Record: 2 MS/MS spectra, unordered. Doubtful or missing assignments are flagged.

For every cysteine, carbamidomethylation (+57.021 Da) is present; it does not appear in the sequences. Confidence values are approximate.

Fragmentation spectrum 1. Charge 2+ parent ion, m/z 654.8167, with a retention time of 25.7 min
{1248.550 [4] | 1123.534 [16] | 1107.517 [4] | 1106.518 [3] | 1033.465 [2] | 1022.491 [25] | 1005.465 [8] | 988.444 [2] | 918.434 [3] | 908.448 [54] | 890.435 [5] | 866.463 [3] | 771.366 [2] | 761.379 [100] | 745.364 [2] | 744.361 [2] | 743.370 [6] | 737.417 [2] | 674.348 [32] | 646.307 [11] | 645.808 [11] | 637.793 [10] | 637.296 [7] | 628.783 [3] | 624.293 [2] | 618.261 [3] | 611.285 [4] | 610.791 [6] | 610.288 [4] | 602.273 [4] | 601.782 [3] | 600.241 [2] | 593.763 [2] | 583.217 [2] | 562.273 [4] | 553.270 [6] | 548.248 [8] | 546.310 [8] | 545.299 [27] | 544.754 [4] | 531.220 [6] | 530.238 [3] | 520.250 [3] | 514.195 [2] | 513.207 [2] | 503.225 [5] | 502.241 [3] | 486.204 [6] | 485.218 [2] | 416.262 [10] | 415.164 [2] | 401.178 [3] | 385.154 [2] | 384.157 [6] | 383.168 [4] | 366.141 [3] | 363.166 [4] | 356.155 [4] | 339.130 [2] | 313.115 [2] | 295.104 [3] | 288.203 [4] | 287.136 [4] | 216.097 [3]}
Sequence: ANTNFSEEQIR (75%)
Measured neutral mass: 1307.619 Da
Labelled peaks:
288.203  y2
416.262  y3
674.348  y5
761.379  y6
908.448  y7
1022.491  y8
1123.534  y9
562.273  y9²⁺
287.136  b3
401.178  b4
548.248  b5
743.370  y6-H2O
890.435  y7-H2O
1005.465  y8-NH3
1106.518  y9-NH3
553.270  y9-H2O²⁺
610.288  y10-H2O²⁺
383.168  b4-H2O
530.238  b5-H2O
531.220  b5-NH3
520.250  a5
645.808  p-H2O²⁺
646.307  p-NH3²⁺
216.097  int. NT
363.166  int. TNF
610.791  y10-H2O²⁺ 13C
1107.517  y9-NH3 13C

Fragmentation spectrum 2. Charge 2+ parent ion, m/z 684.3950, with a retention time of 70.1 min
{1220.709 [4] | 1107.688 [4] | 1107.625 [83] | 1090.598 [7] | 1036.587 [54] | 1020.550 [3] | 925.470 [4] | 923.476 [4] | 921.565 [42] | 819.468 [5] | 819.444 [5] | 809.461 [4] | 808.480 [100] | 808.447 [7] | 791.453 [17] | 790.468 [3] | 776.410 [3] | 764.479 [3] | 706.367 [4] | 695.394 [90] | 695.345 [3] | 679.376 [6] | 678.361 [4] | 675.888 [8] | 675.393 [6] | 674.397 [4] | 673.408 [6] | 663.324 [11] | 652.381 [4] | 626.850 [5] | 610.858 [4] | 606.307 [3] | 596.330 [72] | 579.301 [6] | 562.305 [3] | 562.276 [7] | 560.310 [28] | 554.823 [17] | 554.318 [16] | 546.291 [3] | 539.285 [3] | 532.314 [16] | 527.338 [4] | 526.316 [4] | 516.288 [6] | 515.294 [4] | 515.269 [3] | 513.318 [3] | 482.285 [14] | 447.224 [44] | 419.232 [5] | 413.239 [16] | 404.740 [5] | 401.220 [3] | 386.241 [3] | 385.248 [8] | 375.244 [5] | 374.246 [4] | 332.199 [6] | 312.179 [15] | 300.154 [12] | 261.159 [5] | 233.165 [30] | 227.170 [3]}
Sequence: FIADIVINGLHR (45%) or FIADIIVNGLHR (25%)
The peaks leave doubt about the order of one residue pair.
Measured neutral mass: 1366.775 Da
Labelled peaks under the best match:
312.179  y2
482.285  y4
596.330  y5
808.480  y7
404.740  y7²⁺
921.565  y8
1036.587  y9
1107.625  y10
554.318  y10²⁺
1220.709  y11
610.858  y11²⁺
261.159  b2
332.199  b3
447.224  b4
560.310  b5
579.301  y5-NH3
791.453  y7-NH3
1090.598  y10-NH3
233.165  a2
419.232  a4
532.314  a5
675.393  p-H2O²⁺
675.888  p-NH3²⁺
300.154  int. IAD
413.239  int. IADI
554.823  y10²⁺ 13C

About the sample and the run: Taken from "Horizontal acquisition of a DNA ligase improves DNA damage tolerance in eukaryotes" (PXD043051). Origin (species): Adineta vaga. The digest was prepared with trypsin. For these measurements the instrument was timsTOF Pro.